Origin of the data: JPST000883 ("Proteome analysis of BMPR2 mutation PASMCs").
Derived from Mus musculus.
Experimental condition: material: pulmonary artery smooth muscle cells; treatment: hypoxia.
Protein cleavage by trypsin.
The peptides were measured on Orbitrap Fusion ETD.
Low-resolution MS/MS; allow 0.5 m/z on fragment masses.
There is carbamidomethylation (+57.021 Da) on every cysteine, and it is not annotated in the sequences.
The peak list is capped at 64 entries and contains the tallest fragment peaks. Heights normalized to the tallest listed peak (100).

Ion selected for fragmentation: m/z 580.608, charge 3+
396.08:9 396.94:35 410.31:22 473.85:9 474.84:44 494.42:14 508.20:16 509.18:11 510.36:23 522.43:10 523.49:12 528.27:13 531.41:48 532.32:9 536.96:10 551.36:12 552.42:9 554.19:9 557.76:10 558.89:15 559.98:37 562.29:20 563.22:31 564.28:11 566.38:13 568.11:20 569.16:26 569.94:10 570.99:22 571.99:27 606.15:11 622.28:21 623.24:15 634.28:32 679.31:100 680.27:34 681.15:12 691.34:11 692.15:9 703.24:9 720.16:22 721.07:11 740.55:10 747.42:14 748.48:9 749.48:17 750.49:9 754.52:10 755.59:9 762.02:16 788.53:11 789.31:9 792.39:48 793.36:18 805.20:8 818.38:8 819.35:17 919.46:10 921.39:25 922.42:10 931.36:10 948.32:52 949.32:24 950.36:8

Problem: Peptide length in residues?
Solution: It contains 16 residues.

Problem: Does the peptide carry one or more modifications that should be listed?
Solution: No modification to report.

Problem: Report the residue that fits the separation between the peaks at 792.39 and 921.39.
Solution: Observed difference: 129.00. Matching residue: glutamate (E). Residue mass: 129.04.

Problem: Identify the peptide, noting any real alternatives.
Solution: MTNGAMNVEIGNPTYK
Certainty: 0.99

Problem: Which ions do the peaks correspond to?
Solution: 508.20 = y4, 622.28 = y5, 679.31 = y6, 792.39 = y7, 396.94 = y7(2+), 921.39 = y8, 754.52 = y14(2+), 606.15 = b6, 720.16 = b7, 819.35 = b8, 410.31 = b8(2+), 948.32 = b9, 474.84 = b9(2+), 531.41 = b10(2+), 559.98 = b11(2+), 703.24 = b7-NH3, 680.27 = y6 isotope, 721.07 = b7 isotope, 793.36 = y7 isotope, 922.42 = y8 isotope, 949.32 = b9 isotope